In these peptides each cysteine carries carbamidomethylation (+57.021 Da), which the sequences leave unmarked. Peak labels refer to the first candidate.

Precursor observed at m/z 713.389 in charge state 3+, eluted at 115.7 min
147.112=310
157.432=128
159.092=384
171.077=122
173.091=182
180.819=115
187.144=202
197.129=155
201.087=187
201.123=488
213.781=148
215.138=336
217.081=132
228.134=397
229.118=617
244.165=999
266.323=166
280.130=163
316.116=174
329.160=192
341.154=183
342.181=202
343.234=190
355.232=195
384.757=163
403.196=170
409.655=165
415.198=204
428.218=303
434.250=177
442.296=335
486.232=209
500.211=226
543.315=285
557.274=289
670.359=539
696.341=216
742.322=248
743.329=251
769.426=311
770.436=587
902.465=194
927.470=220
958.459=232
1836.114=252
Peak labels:
147.112  y1
244.165  y2
343.234  y3
543.315  y5
770.436  y7
229.118  b2
415.198  b3
486.232  b4
557.274  b5
670.359  b6
769.426  b7
201.123  a2
173.091  internal-AE-CO
187.144  internal-TL-CO
197.129  internal-VP
201.087  internal-AE
215.138  internal-TL
217.081  internal-DT
228.134  internal-VQ
329.160  internal-WAA
355.232  internal-AALV
159.092  Imm-W
Top candidate: VEWAALVQAADTLNLAEVPK (0.99)
Modifications: none
Monoisotopic mass: 2137.1419 Da
Share of listed intensity explained: 62%
Cleavages seen: 11 of 19
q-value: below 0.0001
Source protein: Multifunctional methyltransferase subunit TRM112-like protein (Trmt112, Q9DCG9)
Residues: 49-68
Taxon: Mus musculus
Precursor neutral mass: 2137.145 Da

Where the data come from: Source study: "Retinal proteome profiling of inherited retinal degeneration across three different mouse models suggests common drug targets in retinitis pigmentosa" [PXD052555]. The sample analysed here came from Mus musculus. Conditions of this sample: material: retina; genotype: wild type; health: healthy; time: postnatal day 38; setting: dark rearing to postnatal day 28, then cyclic light rearing for 9 days; sex: male. Digestion of the proteins employed trypsin. MS2 spectra: HCD, acquired on Q Exactive.